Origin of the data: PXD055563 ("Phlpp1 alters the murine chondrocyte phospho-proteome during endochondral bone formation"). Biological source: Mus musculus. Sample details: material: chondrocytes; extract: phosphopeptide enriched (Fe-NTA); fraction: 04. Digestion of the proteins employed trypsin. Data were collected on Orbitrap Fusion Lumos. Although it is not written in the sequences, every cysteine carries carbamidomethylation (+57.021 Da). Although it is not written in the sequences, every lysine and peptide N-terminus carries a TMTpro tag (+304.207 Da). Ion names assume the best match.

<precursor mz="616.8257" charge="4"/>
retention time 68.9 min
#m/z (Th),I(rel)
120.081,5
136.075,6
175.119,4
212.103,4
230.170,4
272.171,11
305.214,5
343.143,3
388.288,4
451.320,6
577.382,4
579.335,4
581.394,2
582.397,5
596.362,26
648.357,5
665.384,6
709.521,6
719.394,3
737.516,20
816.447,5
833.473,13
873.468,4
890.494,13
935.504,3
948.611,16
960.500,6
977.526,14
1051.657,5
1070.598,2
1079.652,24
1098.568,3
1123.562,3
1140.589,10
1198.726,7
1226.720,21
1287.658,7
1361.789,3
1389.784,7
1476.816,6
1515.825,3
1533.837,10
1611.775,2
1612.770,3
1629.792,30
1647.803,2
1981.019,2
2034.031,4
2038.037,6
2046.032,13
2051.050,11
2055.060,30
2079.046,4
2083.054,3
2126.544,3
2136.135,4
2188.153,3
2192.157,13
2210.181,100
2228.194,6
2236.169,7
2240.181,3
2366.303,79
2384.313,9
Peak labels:
  175.119 y1 +R
  272.171 y2 +P
  596.362 y5 +PAR
  737.516 b1 +K
  948.611 b3 +PN
  1079.652 b4 +M
  1226.720 b5 +F
  1389.784 b6 +Y
  1476.816 b7 +S
  1533.837 b8 +G
  579.335 y5-17
  665.384 y6-98
  833.473 y8-98
  890.494 y9-98
  977.526 y10-98
  1140.589 y11-98
  1287.658 y12-98
  1629.792 y15-98
  1515.825 b8-18
  709.521 a1
  1051.657 a4
  1198.726 a5
  1361.789 a6
  212.103 internal PN
  343.143 internal PNM
  120.081 imm F
  136.075 imm Y
  305.214 cleaved tag
Candidate peptides:
* KPNMFYSGPAS(ph)PARPR, confident, 99%
PTMs: phosphorylation on S11 | Chemical formula: C95[13C]14H173N26[15N]4O30PS | Calculated monoisotopic mass: 2463.2743 Da | Mass error: -0.3 ppm | Backbone bonds with an ion: 10 of 15 | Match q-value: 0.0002 | Protein match: ATPase family AAA domain-containing protein 2 (Atad2, G3X963) | Position in protein: 297-312 | Organism: Mus musculus | Observed mass: 2463.274 Da